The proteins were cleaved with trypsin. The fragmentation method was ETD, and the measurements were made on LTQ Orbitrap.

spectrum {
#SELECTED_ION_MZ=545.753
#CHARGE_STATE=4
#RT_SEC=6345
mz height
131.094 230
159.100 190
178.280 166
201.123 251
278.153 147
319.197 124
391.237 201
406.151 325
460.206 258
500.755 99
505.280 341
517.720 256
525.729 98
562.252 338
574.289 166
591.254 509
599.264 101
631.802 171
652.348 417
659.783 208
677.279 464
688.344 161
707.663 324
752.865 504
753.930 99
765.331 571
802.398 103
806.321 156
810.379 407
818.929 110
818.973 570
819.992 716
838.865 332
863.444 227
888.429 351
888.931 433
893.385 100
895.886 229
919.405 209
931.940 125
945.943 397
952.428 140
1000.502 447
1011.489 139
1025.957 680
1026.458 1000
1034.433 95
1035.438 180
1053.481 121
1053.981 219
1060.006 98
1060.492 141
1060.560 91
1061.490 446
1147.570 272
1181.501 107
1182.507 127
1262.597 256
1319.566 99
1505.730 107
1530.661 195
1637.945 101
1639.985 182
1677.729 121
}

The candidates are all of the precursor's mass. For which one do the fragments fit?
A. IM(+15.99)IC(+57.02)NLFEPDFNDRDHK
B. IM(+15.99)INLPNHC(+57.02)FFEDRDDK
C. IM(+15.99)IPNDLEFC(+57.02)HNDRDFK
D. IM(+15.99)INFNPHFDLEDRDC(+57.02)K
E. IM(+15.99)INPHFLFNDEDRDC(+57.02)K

D, i.e. IM(+15.99)INFNPHFDLEDRDC(+57.02)K. Looking at matched c and z ions, we get 6 for A, 8 for B, 6 for C, 33 for D and 17 for E.

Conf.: secure, 99%
Ions assigned:
- c(16)^2 M+1, 1026.458
- c(16)^2, 1025.957
- z(12)^2, 765.331
- z(9)^2, 591.254
- c(12)^2, 752.865
- z(5), 677.279
- c(8), 1000.502
- c(14)^2 M+1, 888.931
- c(5), 652.348
- c(13)^2, 810.379
- c(15)^2, 945.943
- c(14)^2, 888.429
- c(4), 505.280
- z(4), 562.252
- z(13)^2, 838.865
- z(3), 406.151
- c(9), 1147.570
- z(7)^2, 460.206
- z(8)^2, 517.720
- c(10), 1262.597
- z(1), 131.094
- z(14)^2, 895.886
- c(7), 863.444
- z(7), 919.405
- z(10)^2, 659.783
- c(3), 391.237
- z(12)+H, 1530.661
- z(8)+H, 1035.438
- c(10)^2, 631.802
- c(9)^2, 574.289
- c(11)^2, 688.344
- z(6), 806.321
- c(2), 278.153
- z(15)^2, 952.428
- z(9)+H, 1182.507
- z(13)+H, 1677.729
- z(9), 1181.501
- c(8)^2, 500.755
- z(10)+H, 1319.566
- z(8), 1034.433